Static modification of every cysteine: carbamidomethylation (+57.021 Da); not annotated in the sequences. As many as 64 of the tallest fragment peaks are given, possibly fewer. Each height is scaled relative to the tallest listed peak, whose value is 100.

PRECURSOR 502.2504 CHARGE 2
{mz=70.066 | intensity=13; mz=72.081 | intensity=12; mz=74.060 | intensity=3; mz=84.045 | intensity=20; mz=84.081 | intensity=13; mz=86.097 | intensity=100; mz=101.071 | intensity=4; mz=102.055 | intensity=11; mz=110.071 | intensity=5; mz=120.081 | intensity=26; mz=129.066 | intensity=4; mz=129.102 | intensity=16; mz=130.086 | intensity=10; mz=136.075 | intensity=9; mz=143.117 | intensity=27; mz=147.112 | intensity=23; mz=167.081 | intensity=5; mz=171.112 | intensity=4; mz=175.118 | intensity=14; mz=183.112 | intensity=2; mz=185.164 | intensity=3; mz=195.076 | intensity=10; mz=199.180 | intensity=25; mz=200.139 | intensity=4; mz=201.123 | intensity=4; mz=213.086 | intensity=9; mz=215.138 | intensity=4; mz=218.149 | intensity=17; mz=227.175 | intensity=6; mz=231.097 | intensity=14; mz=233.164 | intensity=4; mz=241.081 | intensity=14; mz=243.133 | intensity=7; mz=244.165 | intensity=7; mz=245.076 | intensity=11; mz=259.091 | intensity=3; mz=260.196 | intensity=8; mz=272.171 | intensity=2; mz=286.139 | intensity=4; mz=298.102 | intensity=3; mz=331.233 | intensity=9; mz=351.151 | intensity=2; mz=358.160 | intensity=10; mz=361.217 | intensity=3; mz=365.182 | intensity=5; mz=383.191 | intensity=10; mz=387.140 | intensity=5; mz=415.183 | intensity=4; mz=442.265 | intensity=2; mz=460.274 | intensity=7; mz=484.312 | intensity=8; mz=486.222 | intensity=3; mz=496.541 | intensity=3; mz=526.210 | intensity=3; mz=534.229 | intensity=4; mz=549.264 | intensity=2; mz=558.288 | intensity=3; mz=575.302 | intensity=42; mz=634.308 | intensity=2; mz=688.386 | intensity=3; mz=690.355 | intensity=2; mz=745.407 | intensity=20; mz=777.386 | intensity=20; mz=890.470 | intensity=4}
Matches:
1. EEGIDELAK | confident, 99%
Modified residues: none | Chemical formula: C42H70N10O18 | Calculated mass: 1002.4870 Da | Error: -0.7 ppm | Matched intensity: 62% | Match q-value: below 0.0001 | Species: Mus musculus | Residues whose order the peaks leave open: none
Identified fragments:
{mz=70.066 | intensity=13 | ann=?; mz=72.081 | intensity=12 | ann=?; mz=74.060 | intensity=3 | ann=?; mz=84.045 | intensity=20 | ann=imm(E-H2O); mz=84.081 | intensity=13 | ann=imm(K-NH3); mz=86.097 | intensity=100 | ann=imm(L/I); mz=101.071 | intensity=4 | ann=?; mz=102.055 | intensity=11 | ann=a1; mz=110.071 | intensity=5 | ann=?; mz=120.081 | intensity=26 | ann=?; mz=129.066 | intensity=4 | ann=?; mz=129.102 | intensity=16 | ann=y1-H2O; mz=130.086 | intensity=10 | ann=y1-NH3; mz=136.075 | intensity=9 | ann=?; mz=143.117 | intensity=27 | ann=internal GI-CO; mz=147.112 | intensity=23 | ann=y1; mz=167.081 | intensity=5 | ann=?; mz=171.112 | intensity=4 | ann=internal GI; mz=175.118 | intensity=14 | ann=?; mz=183.112 | intensity=2 | ann=?; mz=185.164 | intensity=3 | ann=?; mz=195.076 | intensity=10 | ann=?; mz=199.180 | intensity=25 | ann=?; mz=200.139 | intensity=4 | ann=y2-H2O; mz=201.123 | intensity=4 | ann=y2-NH3; mz=213.086 | intensity=9 | ann=?; mz=215.138 | intensity=4 | ann=internal EL-CO; mz=218.149 | intensity=17 | ann=y2; mz=227.175 | intensity=6 | ann=?; mz=231.097 | intensity=14 | ann=a2; mz=233.164 | intensity=4 | ann=?; mz=241.081 | intensity=14 | ann=b2-H2O; mz=243.133 | intensity=7 | ann=internal EL; mz=244.165 | intensity=7 | ann=?; mz=245.076 | intensity=11 | ann=internal DE; mz=259.091 | intensity=3 | ann=b2; mz=260.196 | intensity=8 | ann=?; mz=272.171 | intensity=2 | ann=?; mz=286.139 | intensity=4 | ann=internal GID; mz=298.102 | intensity=3 | ann=b3-H2O; mz=331.233 | intensity=9 | ann=y3; mz=351.151 | intensity=2 | ann=?; mz=358.160 | intensity=10 | ann=internal IDE; mz=361.217 | intensity=3 | ann=?; mz=365.182 | intensity=5 | ann=?; mz=383.191 | intensity=10 | ann=?; mz=387.140 | intensity=5 | ann=?; mz=415.183 | intensity=4 | ann=internal EGID; mz=442.265 | intensity=2 | ann=y4-H2O; mz=460.274 | intensity=7 | ann=y4; mz=484.312 | intensity=8 | ann=?; mz=486.222 | intensity=3 | ann=?; mz=496.541 | intensity=3 | ann=?; mz=526.210 | intensity=3 | ann=b5-H2O; mz=534.229 | intensity=4 | ann=?; mz=549.264 | intensity=2 | ann=?; mz=558.288 | intensity=3 | ann=?; mz=575.302 | intensity=42 | ann=y5; mz=634.308 | intensity=2 | ann=?; mz=688.386 | intensity=3 | ann=y6; mz=690.355 | intensity=2 | ann=?; mz=745.407 | intensity=20 | ann=y7; mz=777.386 | intensity=20 | ann=?; mz=890.470 | intensity=4 | ann=?}

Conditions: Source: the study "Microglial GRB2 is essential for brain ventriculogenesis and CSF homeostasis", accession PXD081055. Taxon: Mus musculus. Conditions of this sample: material: whole brain; genotype: wild type (Grb2 fl/fl control). The peptides result from digestion with trypsin. The measurements used Q Exactive Plus as the mass spectrometer and HCD for fragmentation.